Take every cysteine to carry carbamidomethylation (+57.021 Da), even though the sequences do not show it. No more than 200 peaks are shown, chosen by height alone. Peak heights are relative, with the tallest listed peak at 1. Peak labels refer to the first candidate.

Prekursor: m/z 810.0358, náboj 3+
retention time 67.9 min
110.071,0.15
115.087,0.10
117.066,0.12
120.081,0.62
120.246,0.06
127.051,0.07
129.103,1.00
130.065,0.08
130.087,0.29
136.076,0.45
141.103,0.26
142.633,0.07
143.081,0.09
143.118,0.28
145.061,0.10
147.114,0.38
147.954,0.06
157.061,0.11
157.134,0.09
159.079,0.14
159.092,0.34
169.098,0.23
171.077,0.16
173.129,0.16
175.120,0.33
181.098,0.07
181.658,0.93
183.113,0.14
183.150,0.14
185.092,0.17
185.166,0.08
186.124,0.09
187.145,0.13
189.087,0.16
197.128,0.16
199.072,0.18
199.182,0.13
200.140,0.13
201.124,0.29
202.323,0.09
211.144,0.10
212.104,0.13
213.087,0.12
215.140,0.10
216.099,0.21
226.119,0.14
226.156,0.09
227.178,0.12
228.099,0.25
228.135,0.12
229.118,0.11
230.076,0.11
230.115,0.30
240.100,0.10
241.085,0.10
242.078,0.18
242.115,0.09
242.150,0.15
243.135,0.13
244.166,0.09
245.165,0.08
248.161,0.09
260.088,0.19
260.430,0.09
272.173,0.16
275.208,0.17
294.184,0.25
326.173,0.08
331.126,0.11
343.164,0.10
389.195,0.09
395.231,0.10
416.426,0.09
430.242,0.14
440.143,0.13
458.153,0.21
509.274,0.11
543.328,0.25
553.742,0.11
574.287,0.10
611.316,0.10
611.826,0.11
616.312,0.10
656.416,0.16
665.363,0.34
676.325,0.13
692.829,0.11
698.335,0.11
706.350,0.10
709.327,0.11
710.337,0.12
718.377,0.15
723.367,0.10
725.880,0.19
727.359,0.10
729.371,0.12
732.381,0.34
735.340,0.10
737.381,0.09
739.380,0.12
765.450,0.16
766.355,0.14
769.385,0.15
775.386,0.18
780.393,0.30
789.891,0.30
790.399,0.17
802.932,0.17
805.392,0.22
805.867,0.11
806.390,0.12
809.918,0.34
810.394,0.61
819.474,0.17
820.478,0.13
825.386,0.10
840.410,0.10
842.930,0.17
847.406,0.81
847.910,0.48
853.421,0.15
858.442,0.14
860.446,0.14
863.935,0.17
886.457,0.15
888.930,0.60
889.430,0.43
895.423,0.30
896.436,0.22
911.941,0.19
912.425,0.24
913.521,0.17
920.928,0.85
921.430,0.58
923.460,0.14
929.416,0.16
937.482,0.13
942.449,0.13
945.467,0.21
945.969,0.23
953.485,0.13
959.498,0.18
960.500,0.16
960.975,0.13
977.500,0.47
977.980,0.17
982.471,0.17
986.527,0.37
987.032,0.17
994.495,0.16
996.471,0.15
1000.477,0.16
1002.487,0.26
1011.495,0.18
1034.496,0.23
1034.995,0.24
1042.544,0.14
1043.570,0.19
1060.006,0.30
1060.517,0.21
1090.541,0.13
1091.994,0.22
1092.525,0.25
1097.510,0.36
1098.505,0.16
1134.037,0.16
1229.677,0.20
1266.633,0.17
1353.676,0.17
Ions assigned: [(117.066, "a2"), (120.081, "immonium F"), (127.051, "b2-H2O"), (129.103, "y1-H2O"), (130.087, "y1-NH3"), (145.061, "b2"), (147.114, "y1"), (228.099, "b3-H2O"), (294.184, "y2"), (331.126, "internal-TDN"), (343.164, "internal-DNL"), (395.231, "y3"), (458.153, "b5-NH3"), (509.274, "y4"), (611.316, "y11^2+"), (665.363, "y6"), (723.367, "y13-H2O^2+"), (732.381, "y13^2+"), (780.393, "y7"), (789.891, "y14^2+"), (790.399, "y14^2+ isotope"), (847.406, "y15^2+"), (847.910, "y15^2+ isotope"), (888.930, "y16-CH4SO^2+"), (889.430, "y16-CH4SO^2+ isotope"), (895.423, "y8"), (912.425, "y16-NH3^2+"), (920.928, "y16^2+"), (921.430, "y16^2+ isotope"), (994.495, "y9"), (1002.487, "y18-CH4SO^2+"), (1034.496, "y18^2+"), (1034.995, "y18^2+ isotope"), (1060.006, "y19-CH4SO^2+"), (1091.994, "y19^2+"), (1134.037, "y20-NH3^2+")]
Candidate sequences: {"GSTDNLM(ox)DDIERAVDDGVNTFK": "very high"}
Modifications: oxidation on M7
Formula: C99H158N28O41S
Calculated monoisotopic mass: 2427.0860 Da
Precursor mass error: -0.2 ppm
Intensity explained: 34%
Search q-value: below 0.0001
Order taken from the database: G1-S2, N5-L6, I10-E11, R12-A13, G17-V18

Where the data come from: Taxonomy: Mus musculus. Sample details: material: keratinocytes; genotype: Cre-inducible TurboID-MAP3K1 transgenic. The digesting enzyme was trypsin. The instrument in this experiment was Orbitrap Eclipse; ions were fragmented by HCD.